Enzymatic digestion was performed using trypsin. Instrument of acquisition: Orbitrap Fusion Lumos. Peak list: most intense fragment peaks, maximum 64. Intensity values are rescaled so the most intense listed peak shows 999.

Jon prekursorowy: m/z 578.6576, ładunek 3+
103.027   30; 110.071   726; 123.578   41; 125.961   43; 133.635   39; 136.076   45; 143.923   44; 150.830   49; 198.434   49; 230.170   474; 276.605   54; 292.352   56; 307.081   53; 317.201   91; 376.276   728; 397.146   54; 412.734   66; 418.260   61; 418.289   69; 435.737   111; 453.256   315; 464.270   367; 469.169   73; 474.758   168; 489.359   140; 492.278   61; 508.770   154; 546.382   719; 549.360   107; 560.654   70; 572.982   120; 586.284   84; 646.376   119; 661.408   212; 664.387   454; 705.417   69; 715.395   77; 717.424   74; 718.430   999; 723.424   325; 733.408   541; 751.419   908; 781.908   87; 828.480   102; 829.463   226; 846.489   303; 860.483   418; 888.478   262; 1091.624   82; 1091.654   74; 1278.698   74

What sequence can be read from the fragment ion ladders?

With a charge of 3+, the precursor at m/z 578.6576 amounts to 1732.951 Da as a neutral molecule.

y series, reading in from the C-terminus, initial value water plus a proton (19.018):
y1 376.276: +357.258 = K(+229.16)
y2 489.359: +113.083 = L/I
y3 546.382: +57.023 = G
y4 661.408: +115.026 = D
y5 718.430: +57.022 = G
y6 846.489: +128.059 = Q
Gap between the last y ion and the whole peptide (MH+): 887.47 = a gap, not read here

b ladder from the N-terminus, baseline proton = 1.007:
b1 317.201: +316.194 = S with the terminal +229.16
b2 464.270: +147.069 = F
b4 664.387: +200.117 = a gap that fits L/I + S, or T + V (order open)
b5 751.419: +87.032 = S
b6 888.478: +137.059 = H

What the steps support is [TMT6plex]-SF[gap 200.117]SHQGDGLK[TMT6plex]; they leave the rest open. Any L could be I.

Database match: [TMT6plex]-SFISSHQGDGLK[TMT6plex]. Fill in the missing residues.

200.117 = IS (calculated 200.116)
Peptide mass: 1732.951 Da (calculated).

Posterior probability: 99%
Assigned peaks: imm(H) = 110.071; whole tag = 230.170; b1 = 317.201; y1 = 376.276; b6-H2O++ = 435.737; b2 = 464.270; y2 = 489.359; y7++ = 492.278; b7++ = 508.770; y3 = 546.382; a3 = 549.360; precursor-NH3+++ = 572.982; b9-NH3++ = 586.284; b4-H2O = 646.376; y4 = 661.408; b4 = 664.387; y5 = 718.430; a5 = 723.424; b5-H2O = 733.408; b5 = 751.419; y6-H2O = 828.480; y6-NH3 = 829.463; y6 = 846.489; a6 = 860.483; b6 = 888.478